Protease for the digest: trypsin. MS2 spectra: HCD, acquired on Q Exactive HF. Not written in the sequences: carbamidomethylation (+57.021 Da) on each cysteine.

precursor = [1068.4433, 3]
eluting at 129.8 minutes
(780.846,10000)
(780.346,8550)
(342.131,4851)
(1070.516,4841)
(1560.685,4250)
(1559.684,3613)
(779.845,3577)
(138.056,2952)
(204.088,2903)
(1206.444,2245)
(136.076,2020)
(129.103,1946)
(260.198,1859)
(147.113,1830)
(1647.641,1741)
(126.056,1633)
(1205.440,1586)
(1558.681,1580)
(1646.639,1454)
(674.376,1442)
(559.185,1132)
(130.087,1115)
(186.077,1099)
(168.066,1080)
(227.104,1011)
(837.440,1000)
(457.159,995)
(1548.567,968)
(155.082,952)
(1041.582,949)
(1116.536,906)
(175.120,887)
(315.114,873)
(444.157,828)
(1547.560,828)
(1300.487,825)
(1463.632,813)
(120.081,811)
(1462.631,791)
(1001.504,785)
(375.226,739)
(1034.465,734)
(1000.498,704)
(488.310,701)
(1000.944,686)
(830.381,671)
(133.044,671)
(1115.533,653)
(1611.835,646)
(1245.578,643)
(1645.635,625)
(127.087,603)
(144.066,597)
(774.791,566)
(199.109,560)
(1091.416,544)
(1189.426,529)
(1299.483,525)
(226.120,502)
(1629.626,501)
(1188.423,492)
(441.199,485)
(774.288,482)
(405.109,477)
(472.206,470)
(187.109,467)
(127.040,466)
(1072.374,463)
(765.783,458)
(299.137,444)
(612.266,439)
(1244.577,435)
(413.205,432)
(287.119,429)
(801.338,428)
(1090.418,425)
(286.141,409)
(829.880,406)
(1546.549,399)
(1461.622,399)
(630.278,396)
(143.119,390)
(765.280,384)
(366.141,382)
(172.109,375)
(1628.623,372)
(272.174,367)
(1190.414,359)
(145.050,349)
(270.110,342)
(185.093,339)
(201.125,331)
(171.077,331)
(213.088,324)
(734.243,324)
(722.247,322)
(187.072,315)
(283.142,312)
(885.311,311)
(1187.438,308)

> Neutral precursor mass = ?
3202.308 Da = 3 × (m/z − 1.00728).

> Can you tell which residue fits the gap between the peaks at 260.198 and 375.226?
Gap 115.028: aspartate (D), residue mass 115.027.

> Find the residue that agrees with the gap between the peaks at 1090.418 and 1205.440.
The gap comes to 115.022. The residue that fits is aspartate (D), residue mass 115.027.

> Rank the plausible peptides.
#1 IGDADGTGNCEDPEDVPGCEDYYGELDLK, 99%

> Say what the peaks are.
* 129.103 = y_1-H2O
* 130.087 = y_1-NH3
* 133.044 = Imm-C(cam)
* 136.076 = Imm-Y
* 143.119 = a_2
* 147.113 = y_1
* 260.198 = y_2
* 286.141 = b_3
* 315.114 = int. PGC
* 342.131 = int. EDP
* 375.226 = y_3
* 405.109 = int. CED
* 441.199 = int. PEDV
* 444.157 = int. PGCE
* 457.159 = int. DPED
* 472.206 = b_5
* 488.310 = y_4
* 559.185 = int. PGCED
* 612.266 = b_7-H2O
* 630.278 = b_7
* 674.376 = y_6
* 722.247 = int. PGCEDY
* 779.845 = y_13++
* 801.338 = b_9
* 837.440 = y_7
* 1000.498 = y_8
* 1001.504 = y_8 M+1
* 1090.418 = b_11
* 1091.416 = b_11 M+1
* 1115.533 = y_9
* 1116.536 = y_9 M+1
* 1187.438 = b_12-H2O
* 1188.423 = b_12-NH3
* 1189.426 = b_12-NH3 M+1
* 1205.440 = b_12
* 1206.444 = b_12 M+1
* 1244.577 = y_10
* 1245.578 = y_10 M+1
* 1461.622 = y_12
* 1558.681 = y_13
* 1628.623 = b_16-NH3
* 1629.626 = b_16-NH3 M+1
* 1645.635 = b_16

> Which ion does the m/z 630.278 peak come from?
For m/z 630.278, the assignment is b_7: the first 7 residues (IGDADGT), charge 1+.

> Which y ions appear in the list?
y1, y2, y3, y4, y6, y7, y8, y9, y10, y12 and y13.

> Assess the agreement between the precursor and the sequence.
Expected m/z 1068.4362; deviation +6.7 ppm.